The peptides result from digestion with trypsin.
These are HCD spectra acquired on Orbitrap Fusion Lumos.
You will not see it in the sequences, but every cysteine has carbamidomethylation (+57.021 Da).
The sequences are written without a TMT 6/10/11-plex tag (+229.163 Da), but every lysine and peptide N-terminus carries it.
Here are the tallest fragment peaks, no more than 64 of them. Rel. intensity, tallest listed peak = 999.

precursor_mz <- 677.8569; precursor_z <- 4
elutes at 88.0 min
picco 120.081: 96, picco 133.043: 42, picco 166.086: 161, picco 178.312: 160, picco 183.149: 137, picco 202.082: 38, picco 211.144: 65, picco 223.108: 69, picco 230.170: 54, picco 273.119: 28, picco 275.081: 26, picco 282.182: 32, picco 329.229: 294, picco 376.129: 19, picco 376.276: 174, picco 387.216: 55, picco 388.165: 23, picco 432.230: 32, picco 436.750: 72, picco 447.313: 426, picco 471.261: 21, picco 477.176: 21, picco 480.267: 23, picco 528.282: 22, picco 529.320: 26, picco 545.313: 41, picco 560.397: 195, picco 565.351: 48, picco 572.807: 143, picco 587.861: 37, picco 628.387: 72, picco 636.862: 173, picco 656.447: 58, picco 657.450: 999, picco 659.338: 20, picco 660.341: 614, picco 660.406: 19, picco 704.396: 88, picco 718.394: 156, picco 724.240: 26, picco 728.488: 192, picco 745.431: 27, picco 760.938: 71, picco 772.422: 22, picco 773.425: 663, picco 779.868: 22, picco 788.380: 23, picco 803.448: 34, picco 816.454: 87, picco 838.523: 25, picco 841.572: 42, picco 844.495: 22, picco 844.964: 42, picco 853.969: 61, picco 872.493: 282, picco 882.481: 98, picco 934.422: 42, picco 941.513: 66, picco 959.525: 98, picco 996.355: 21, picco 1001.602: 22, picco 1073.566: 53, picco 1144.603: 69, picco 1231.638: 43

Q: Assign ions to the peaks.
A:
ion	m/z
y1 +K	376.276
y2 +A	447.313
y3 +L	560.397
y4 +P	657.450
y4^2+	329.229
y5 +A	728.488
y6 +L	841.572
y7 +C	1001.602
b2 +SD	432.230
b3 +L	545.313
b4 +D	660.341
b5 +I	773.425
b6 +V	872.493
b7 +S	959.525
b8 +N	1073.566
b9 +A	1144.603
b10 +S	1231.638
b7-H2O	941.513
a5	745.431
a6	844.495
int PL-CO	183.149
int SN	202.082
int PL	211.144
int SNA	273.119
int NC	275.081
int LAP	282.182
int TNC	376.129
int NCL	388.165
int CTTN	477.176
immonium C(cam)	133.043
whole tag	230.170

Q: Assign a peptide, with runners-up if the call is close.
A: SDLDIVSNASCTTNCLAPLAK (secure, 99%)

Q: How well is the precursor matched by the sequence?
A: The m/z should be 677.8554 in theory, so the error is +2.2 ppm.

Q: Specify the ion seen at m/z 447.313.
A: That's y2 at m/z 447.313, in other words the last 2 residues (AK), charge 1+.

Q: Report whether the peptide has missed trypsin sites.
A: No.

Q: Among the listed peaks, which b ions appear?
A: b2, b3, b4, b5, b6, b7, b8, b9 and b10.